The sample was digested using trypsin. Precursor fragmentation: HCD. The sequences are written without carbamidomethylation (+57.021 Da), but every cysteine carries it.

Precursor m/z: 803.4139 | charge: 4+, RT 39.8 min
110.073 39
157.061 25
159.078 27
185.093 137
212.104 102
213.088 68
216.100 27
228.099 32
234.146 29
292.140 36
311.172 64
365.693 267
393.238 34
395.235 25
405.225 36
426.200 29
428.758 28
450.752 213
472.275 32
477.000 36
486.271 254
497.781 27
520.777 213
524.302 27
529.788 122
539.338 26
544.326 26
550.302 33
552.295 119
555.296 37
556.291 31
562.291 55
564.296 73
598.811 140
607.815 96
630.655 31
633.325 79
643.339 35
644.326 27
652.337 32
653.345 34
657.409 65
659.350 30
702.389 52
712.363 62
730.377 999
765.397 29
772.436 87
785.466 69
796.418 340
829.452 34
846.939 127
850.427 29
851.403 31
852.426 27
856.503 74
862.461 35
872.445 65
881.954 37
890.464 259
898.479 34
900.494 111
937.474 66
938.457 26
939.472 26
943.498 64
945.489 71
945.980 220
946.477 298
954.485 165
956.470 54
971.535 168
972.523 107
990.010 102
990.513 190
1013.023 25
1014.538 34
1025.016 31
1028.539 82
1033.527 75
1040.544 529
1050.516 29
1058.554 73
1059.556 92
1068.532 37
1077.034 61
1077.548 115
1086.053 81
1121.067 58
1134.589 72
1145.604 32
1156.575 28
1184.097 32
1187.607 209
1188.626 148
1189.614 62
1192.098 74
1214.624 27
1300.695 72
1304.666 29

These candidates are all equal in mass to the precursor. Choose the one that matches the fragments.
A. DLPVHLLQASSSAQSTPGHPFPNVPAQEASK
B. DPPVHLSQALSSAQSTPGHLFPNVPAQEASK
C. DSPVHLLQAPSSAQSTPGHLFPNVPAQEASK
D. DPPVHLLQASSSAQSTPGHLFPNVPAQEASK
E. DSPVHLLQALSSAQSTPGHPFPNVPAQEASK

D

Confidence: 99%
What each peak is: 110.073 = H immonium; 159.078 = internal AS; 185.093 = a2; 212.104 = internal PN; 213.088 = b2; 216.100 = internal QS; 234.146 = y2; 292.140 = internal PGH; 311.172 = internal PNV; 365.693 = y7 2+; 405.225 = internal PGHL; 426.200 = internal PAQE; 450.752 = b8 2+; 486.271 = b9 2+; 520.777 = y10 2+; 529.788 = b10 2+; 544.326 = internal PPVHL; 552.295 = internal PGHLF; 562.291 = y5; 564.296 = b11-H2O 2+; 607.815 = b12-H2O 2+; 633.325 = y6; 643.339 = b13-H2O 2+; 652.337 = b13 2+; 657.409 = internal PPVHLL; 659.350 = b6; 712.363 = y7-H2O; 730.377 = y7; 772.436 = b7; 796.418 = y15 2+; 829.452 = y8; 846.939 = y16 2+; 850.427 = b17-NH3 2+; 881.954 = y17-NH3 2+; 890.464 = y17 2+; 900.494 = b8; 943.498 = y9; 945.489 = y18-H2O 2+; 945.980 = y18-NH3 2+; 946.477 = y18-NH3 2+ isotope; 954.485 = y18 2+; 971.535 = b9; 990.010 = y19 2+; 990.513 = y19 2+ isotope; 1025.016 = y20-NH3 2+; 1033.527 = y20 2+; 1040.544 = y10; 1058.554 = b10; 1059.556 = b10 isotope; 1068.532 = y21-NH3 2+; 1077.034 = y21 2+; 1077.548 = b21-NH3 2+; 1086.053 = b21 2+; 1134.589 = b22 2+; 1145.604 = b11; 1187.607 = y11; 1214.624 = b12-H2O; 1300.695 = y12